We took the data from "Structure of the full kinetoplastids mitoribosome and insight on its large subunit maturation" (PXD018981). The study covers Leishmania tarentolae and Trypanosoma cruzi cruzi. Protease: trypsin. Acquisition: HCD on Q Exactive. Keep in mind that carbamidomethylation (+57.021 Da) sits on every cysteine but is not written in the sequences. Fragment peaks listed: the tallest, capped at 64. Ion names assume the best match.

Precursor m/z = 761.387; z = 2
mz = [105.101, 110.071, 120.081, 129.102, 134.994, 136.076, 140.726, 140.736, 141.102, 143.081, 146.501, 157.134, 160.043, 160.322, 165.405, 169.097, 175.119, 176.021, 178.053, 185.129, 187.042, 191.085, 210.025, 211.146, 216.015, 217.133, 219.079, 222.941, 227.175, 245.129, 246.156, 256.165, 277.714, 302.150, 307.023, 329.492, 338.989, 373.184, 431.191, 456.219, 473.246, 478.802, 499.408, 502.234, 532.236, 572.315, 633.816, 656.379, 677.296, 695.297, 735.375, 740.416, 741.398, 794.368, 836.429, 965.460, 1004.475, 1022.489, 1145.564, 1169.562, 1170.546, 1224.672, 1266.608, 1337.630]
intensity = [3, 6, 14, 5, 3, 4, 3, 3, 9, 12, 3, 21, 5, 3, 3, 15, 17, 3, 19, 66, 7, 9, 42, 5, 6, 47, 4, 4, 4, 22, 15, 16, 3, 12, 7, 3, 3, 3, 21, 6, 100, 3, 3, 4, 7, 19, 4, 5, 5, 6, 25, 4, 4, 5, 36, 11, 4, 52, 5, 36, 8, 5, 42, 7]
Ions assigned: 175.119 y(1), 473.246 y(4), 572.315 y(5), 735.375 y(6), 836.429 y(7), 965.460 y(8), 1022.489 y(9), 1169.562 y(10), 1266.608 y(11), 633.816 y(11) 2+, 1337.630 y(12), 185.129 b(2), 256.165 b(3), 456.219 y(4)-NH3, 1004.475 y(9)-H2O, 157.134 a(2), 141.102 AP-CO internal, 143.081 AA internal, 169.097 AP internal, 217.133 PF-CO internal, 245.129 PF internal, 302.150 PFG internal, 373.184 APFG internal, 431.191 PFGE internal, 532.236 PFGET internal, 120.081 immonium F, 136.076 immonium Y
Sequence: IAAPFGETYVPSNR (near certain)
Chemical formula: C69H104N18O21
Cleavages seen: 10 of 13
Protein match: Kinetoplast ribosomal PPR-repeat containing protein 3 (LtaPh_2005300, A0A640KF90)
Species: Leishmania tarentolae
Observed mass: 1520.759 Da
Stretches of unproven order: I1-A2, P11-N13